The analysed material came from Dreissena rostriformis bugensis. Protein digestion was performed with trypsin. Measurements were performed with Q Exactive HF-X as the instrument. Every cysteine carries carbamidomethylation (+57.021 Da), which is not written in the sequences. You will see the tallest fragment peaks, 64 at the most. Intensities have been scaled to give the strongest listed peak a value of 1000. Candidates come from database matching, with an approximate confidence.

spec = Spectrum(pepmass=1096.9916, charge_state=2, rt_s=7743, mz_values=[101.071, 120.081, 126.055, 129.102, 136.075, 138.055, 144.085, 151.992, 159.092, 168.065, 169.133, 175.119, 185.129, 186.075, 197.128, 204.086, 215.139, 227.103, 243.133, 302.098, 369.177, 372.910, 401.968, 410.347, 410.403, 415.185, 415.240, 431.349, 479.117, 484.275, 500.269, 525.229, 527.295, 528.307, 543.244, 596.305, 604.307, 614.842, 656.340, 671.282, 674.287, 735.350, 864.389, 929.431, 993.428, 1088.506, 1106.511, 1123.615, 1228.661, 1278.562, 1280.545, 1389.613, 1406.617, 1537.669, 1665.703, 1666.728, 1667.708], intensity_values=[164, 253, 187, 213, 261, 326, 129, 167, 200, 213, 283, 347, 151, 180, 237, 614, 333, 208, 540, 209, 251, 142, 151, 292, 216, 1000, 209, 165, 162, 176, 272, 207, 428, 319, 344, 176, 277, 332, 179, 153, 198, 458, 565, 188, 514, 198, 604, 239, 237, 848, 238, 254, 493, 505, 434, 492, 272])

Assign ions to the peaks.
175.12: y1 +R, 604.31: y5, 735.35: y6 +M, 864.39: y7 +E, 993.43: y8 +E, 1106.51: y9 +L, 1278.56: y11 +GD, 1406.62: y12 +Q, 1537.67: y13 +M, 1665.70: y15 +GA, 243.13: b2 +LE, 415.19: b4 +GD, 1088.51: y9-H2O, 1389.61: y12-NH3, 215.14: a2, 302.10: int EGD, 101.07: Imm-Q

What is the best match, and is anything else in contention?
LEGDIGAMQGDLEEMSNEVR
Est. probability: 0.99

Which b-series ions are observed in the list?
b2 and b4.